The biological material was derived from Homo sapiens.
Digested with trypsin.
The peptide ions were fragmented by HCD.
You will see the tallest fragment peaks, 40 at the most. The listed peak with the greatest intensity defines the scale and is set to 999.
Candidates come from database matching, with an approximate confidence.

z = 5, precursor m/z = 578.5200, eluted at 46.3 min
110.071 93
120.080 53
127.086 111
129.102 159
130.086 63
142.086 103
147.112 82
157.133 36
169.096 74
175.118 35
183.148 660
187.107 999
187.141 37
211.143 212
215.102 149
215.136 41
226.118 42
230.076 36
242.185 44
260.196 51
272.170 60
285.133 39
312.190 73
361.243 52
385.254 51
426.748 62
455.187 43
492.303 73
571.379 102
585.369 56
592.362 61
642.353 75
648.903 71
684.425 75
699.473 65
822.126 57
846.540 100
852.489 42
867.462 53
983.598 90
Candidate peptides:
1) DVPITSVRPTPQN[+0.9840]DAITVHFKPITLK (confidence 50%)
2) DVPITSVRPTPQ[+0.9840]NDAITVHFKPITLK (confidence 35%)
3) something else (confidence 15%)
Localization is not certain.
Taxon: Homo sapiens
Marked peaks for the first candidate: 187.11 a(2); 183.15 int. PI-CO; 211.14 int. PI; 129.10 y(1)-H2O; 215.10 b(2); 571.38 y(5); 846.54 y(7); 110.07 immonium H; 983.60 y(8); 147.11 y(1); 684.43 y(12)(2+); 492.30 y(8)(2+); 312.19 int. PIT; 648.90 y(11)(2+); 699.47 y(6); 130.09 y(1)-NH3; 592.36 y(10)(2+); 822.13 y(22)(3+); 120.08 immonium F; 361.24 y(3); 260.20 y(2); 242.19 y(2)-H2O; 226.12 int. PQ; 215.14 int. IT; 285.13 int. HF; 187.14 int. IT-CO